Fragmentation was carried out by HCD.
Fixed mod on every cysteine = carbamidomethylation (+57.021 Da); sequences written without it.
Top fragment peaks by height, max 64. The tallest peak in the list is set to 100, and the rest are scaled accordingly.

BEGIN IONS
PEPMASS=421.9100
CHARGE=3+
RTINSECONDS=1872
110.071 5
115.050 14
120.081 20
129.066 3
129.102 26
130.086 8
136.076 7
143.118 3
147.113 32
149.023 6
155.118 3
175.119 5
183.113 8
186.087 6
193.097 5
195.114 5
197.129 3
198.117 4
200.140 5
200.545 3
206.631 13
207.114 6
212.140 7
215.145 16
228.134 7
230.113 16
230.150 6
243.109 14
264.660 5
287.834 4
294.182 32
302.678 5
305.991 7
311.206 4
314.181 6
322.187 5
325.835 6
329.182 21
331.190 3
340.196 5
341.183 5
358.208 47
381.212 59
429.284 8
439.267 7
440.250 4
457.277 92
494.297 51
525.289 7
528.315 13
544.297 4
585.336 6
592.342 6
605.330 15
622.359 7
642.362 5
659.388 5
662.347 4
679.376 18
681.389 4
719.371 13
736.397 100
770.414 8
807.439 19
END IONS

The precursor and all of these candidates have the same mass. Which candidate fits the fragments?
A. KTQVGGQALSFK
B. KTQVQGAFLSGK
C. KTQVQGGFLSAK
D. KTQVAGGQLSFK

KTQVAGGQLSFK, labeled D. Matches (b and y ions) = 9 for A, 10 for B, 10 for C and 17 for D.

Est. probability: 90%
Ion assignments:
y7 736.40
b4 457.28
y3 381.21
y4 494.30
b3 358.21
y2 294.18
y1 147.11
y1-18 129.10
TQV internal 329.18
Imm-F 120.08
y8 807.44
y6 679.38
TQ internal 230.11
y5-17 605.33
GGQ internal 243.11
GG internal 115.05
b5 528.32
y7-17 719.37
y1-17 130.09
a4 429.28
b8 770.41
y5 622.36
QV internal 228.13
b4-18 439.27
b2-18 212.14
b2 230.15
b6 585.34
GQ internal 186.09
y5-18(2+) 302.68
b7 642.36
b3-17 341.18
b5(2+) 264.66
QV-28 internal 200.14
y6(2+) 340.20
y6-17 662.35
b4-17 440.25
AG internal 129.07
y6-18(2+) 331.19